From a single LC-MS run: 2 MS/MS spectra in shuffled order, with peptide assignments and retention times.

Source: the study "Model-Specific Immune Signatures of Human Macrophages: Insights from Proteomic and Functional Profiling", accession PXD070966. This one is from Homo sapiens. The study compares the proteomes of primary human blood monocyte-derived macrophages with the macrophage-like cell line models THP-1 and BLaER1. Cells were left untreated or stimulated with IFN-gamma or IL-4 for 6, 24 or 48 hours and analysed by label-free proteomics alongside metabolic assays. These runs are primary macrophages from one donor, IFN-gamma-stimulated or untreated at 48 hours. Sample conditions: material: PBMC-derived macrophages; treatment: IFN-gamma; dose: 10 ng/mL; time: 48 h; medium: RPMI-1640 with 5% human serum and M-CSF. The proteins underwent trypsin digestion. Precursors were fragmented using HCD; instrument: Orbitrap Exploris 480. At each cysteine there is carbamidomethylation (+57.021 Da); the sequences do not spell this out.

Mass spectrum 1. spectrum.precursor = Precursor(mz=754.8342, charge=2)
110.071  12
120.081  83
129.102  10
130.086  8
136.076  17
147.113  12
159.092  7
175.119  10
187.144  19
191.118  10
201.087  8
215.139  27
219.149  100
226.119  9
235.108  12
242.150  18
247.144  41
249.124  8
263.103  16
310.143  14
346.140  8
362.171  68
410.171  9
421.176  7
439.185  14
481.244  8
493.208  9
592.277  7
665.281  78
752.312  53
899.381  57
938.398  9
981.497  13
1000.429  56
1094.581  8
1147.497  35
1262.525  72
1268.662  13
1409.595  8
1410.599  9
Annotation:
ion	m/z
imm F	120.081
y1-H2O	129.102
y1-NH3	130.086
y1	147.113
a2	219.149
FS internal	235.108
b2	247.144
FT internal	249.124
FD internal	263.103
y2	310.143
b3	362.171
FDF internal	410.171
y3-H2O	421.176
y3	439.185
b5-H2O	592.277
y5	665.281
y6	752.312
y7	899.381
y8	1000.429
y9	1147.497
y10	1262.525
y11	1409.595
y11 13C	1410.599
Leading candidate: VFDFTFSPEEM(diox)K
Confidence in the match: probable
RT (min): 57.6

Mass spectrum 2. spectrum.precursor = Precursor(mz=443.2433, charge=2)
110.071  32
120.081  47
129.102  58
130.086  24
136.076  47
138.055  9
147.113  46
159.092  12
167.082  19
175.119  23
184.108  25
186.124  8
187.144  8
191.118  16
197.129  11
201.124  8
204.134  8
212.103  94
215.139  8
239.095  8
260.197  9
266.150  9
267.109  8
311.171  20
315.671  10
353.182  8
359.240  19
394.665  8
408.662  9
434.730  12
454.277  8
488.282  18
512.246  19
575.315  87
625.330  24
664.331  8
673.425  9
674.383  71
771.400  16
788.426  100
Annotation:
ion	m/z
y1	175.119
a2	184.108
b2	212.103
b3	311.171
y3	359.240
p-NH3²⁺	434.730
y4	488.282
y5	575.315
y6	674.383
y7-NH3	771.400
y7	788.426
Leading candidate: PNVSEALR
Confidence in the match: secure
RT (min): 17.0